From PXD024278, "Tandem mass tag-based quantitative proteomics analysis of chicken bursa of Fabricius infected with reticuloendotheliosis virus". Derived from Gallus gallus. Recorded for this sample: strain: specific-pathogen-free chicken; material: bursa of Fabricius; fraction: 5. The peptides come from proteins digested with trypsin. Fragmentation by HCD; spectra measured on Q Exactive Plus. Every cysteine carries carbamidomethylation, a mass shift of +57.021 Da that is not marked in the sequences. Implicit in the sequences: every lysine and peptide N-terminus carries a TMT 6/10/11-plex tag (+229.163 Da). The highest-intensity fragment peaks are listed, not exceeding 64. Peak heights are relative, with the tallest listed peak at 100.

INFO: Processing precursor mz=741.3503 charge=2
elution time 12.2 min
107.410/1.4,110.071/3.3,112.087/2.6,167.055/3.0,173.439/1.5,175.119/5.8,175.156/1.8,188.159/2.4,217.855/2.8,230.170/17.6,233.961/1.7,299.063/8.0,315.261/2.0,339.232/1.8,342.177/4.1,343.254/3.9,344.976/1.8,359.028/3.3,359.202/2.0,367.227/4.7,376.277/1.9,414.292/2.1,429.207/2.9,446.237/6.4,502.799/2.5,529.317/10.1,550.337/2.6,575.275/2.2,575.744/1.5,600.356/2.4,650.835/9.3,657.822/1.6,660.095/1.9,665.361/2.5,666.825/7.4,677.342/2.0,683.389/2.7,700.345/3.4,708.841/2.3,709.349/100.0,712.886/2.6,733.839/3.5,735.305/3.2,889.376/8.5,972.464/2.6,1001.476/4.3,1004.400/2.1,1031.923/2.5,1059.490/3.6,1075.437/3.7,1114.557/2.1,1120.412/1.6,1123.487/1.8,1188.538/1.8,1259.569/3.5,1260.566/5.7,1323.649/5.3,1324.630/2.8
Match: LADAM[+15.9949]CESPSR, 99%
Formula: C56[13C]4H101N16[15N]O22S2 | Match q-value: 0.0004 | From protein: BCAS3 microtubule associated cell migration factor (BCAS3, A0A8V1AC88) | Position in protein: 843-853 | Species: Gallus gallus | Neutral mass: 1480.686 Da
Annotated peaks:
* 175.119 = y1
* 359.202 = y3
* 446.237 = y4
* 575.275 = y5
* 735.305 = y6
* 343.254 = b1
* 414.292 = b2
* 529.317 = b3
* 600.356 = b4
* 1123.487 = b8
* 342.177 = y3-NH3
* 429.207 = y4-NH3
* 889.376 = y8-CH4SO
* 683.389 = b5-CH4SO
* 972.464 = b7-CH4SO
* 1059.490 = b8-CH4SO
* 315.261 = a1
* 709.349 = parent-CH4SO²⁺
* 112.087 = Imm-R-NH3
* 230.170 = tag ion